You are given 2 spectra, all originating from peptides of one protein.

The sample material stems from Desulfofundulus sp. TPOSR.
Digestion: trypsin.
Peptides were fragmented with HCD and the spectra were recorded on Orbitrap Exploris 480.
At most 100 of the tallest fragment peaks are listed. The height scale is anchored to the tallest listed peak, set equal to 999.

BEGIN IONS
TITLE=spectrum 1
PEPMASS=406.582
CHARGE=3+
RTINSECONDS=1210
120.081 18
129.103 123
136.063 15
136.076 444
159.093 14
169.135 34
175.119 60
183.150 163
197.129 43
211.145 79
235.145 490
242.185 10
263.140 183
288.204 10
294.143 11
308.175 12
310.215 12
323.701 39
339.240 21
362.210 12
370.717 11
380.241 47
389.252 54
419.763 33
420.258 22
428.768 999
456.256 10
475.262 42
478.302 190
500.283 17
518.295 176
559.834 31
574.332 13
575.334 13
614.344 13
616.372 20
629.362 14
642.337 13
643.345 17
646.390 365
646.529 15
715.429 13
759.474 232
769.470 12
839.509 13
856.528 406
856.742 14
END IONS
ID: VYVPLKETIR (99%)
Assignments: y1 175.119, y2 288.204, y3 389.252, y4 518.295, y5 646.390, y5++ 323.701, y6 759.474, y6++ 380.241, y7 856.528, y7++ 428.768, y8++ 478.302, y9++ 559.834, b2 263.140, b3 362.210, y4-H2O 500.283, y5-NH3 629.362, y7-NH3 839.509, y7-H2O++ 419.763, y7-NH3++ 420.258, a2 235.145, VP-CO internal 169.135, PL-CO internal 183.150, VP internal 197.129, PL internal 211.145, LK internal 242.185, VPL internal 310.215, PLK internal 339.240, imm(Y) 136.076

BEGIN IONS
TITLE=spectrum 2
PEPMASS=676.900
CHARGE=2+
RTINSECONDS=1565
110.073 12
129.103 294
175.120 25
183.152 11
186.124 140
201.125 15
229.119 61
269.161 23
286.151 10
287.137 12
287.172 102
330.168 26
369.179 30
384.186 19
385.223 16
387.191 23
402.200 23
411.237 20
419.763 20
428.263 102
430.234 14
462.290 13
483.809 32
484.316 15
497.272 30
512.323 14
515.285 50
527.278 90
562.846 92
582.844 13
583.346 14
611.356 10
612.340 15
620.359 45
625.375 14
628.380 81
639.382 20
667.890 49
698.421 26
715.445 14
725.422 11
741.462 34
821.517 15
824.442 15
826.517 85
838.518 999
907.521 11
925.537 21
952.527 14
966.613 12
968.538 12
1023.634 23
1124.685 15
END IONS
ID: IDTGKPITVPVGR (99%)
Assignments: y1 175.120, y4 428.263, y6 628.380, y7 741.462, y8 838.518, y8++ 419.763, y9 966.613, y9++ 483.809, y10 1023.634, y10++ 512.323, y11 1124.685, y11++ 562.846, y12++ 620.359, b2 229.119, b3 330.168, b4 387.191, b5 515.285, b6 612.340, b7 725.422, b9 925.537, y4-NH3 411.237, y6-NH3 611.356, b4-H2O 369.179, b5-H2O 497.272, b9-H2O 907.521, a2 201.125, precursor-H2O++ 667.890, GK internal 186.124, TGK-H2O internal 269.161, TGK internal 287.172, DTGK internal 402.200

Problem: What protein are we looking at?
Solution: ATP synthase subunit beta (atpD, A0A1M6HP77, Desulfofundulus thermosubterraneus).

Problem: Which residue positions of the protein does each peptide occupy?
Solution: IDTGKPITVPVGR (71-83), VYVPLKETIR (419-428).

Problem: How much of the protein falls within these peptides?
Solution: 23 of 467 residues; coverage 5%.